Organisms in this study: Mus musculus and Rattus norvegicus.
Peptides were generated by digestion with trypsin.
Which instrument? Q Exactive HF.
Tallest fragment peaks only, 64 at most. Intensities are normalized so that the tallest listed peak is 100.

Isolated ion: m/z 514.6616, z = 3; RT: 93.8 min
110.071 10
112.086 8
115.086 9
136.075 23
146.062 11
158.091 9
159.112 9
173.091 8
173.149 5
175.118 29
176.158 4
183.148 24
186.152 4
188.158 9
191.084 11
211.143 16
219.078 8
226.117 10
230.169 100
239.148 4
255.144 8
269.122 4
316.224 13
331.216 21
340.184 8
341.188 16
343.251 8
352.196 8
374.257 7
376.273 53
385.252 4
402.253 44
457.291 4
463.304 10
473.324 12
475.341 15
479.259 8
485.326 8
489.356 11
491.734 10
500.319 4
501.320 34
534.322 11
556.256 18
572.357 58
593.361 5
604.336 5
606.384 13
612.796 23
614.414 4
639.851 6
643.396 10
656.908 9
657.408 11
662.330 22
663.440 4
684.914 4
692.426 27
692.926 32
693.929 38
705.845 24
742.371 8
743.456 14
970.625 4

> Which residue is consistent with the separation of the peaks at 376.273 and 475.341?
The two peaks differ by 99.068; this matches valine (V), residue mass 99.068.

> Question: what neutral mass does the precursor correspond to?
From (m/z − 1.00728) × 3 we get 1540.963 Da.

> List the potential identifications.
[+229.1629]-TAVAPIERVK[+229.1629]
How sure: confident, 99%

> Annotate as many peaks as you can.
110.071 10 unknown
112.086 8 imm R-NH3
115.086 9 unknown
136.075 23 unknown
146.062 11 unknown
158.091 9 unknown
159.112 9 unknown
173.091 8 unknown
173.149 5 unknown
175.118 29 unknown
176.158 4 unknown
183.148 24 unknown
186.152 4 unknown
188.158 9 unknown
191.084 11 unknown
211.143 16 unknown
219.078 8 unknown
226.117 10 unknown
230.169 100 intact tag
239.148 4 unknown
255.144 8 unknown
269.122 4 unknown
316.224 13 y(3)++
331.216 21 b(1)+
340.184 8 internal PIE
341.188 16 unknown
343.251 8 unknown
352.196 8 unknown
374.257 7 a(2)+
376.273 53 y(1)+
385.252 4 unknown
402.253 44 b(2)+
457.291 4 unknown
463.304 10 unknown
473.324 12 a(3)+
475.341 15 y(2)+
479.259 8 unknown
485.326 8 unknown
489.356 11 unknown
491.734 10 unknown
500.319 4 unknown
501.320 34 b(3)+
534.322 11 b(8)++
556.256 18 unknown
572.357 58 b(4)+
593.361 5 unknown
604.336 5 unknown
606.384 13 y(9)++
612.796 23 unknown
614.414 4 y(3)-NH3+
639.851 6 unknown
643.396 10 unknown
656.908 9 unknown
657.408 11 unknown
662.330 22 unknown
663.440 4 unknown
684.914 4 unknown
692.426 27 unknown
692.926 32 unknown
693.929 38 unknown
705.845 24 unknown
742.371 8 unknown
743.456 14 y(4)-NH3+
970.625 4 y(6)+

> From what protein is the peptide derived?
ADP/ATP translocase 1 (Slc25a4, P48962, Mus musculus), residues 24 to 33; it is shared, with other genes numbering 5.

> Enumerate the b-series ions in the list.
b1, b2, b3, b4 and b8.

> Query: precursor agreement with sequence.
Taking 514.6642 as the calculated m/z, the error equals -5.0 ppm.

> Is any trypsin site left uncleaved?
Missed cleavages: 1; C-terminal to R8.